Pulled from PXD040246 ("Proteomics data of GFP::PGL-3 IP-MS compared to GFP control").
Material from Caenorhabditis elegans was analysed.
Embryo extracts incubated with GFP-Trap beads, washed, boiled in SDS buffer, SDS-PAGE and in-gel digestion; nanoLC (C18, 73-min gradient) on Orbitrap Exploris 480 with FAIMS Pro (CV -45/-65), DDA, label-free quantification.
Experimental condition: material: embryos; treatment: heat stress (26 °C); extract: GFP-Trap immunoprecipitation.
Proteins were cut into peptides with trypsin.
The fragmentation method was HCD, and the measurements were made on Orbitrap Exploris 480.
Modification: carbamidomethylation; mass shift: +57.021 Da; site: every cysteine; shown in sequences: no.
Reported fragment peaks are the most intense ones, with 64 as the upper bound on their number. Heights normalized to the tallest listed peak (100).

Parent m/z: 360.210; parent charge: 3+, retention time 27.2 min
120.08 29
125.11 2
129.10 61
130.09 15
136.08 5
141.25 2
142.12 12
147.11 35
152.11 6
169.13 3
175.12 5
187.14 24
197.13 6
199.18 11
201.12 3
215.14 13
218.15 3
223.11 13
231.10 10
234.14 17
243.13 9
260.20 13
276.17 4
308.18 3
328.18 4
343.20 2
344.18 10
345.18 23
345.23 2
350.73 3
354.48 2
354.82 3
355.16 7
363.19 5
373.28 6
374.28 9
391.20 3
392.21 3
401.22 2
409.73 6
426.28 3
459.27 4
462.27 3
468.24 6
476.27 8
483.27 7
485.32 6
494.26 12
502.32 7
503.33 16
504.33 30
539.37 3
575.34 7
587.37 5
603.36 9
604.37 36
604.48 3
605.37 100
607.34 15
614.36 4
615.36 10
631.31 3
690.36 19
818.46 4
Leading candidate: IFKDVLESK
Match probability: 99%
Alternatives: none close
Elemental formula: C50H83N11O15
Bond coverage: 8 of 8
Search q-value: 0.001
Precursor neutral mass: 1077.608 Da
Residues whose order the peaks leave open: none
Peak annotations:
imm(F) 120.08
y1-H2O+ 129.10
y1-NH3+ 130.09
y1+ 147.11
y2+ 234.14
y3-H2O+ 345.18
y3+ 363.19
int FKD 391.20
y7-NH3++ 401.22
y7++ 409.73
y4+ 476.27
y8++ 483.27
y5+ 575.34
y6+ 690.36
y7+ 818.46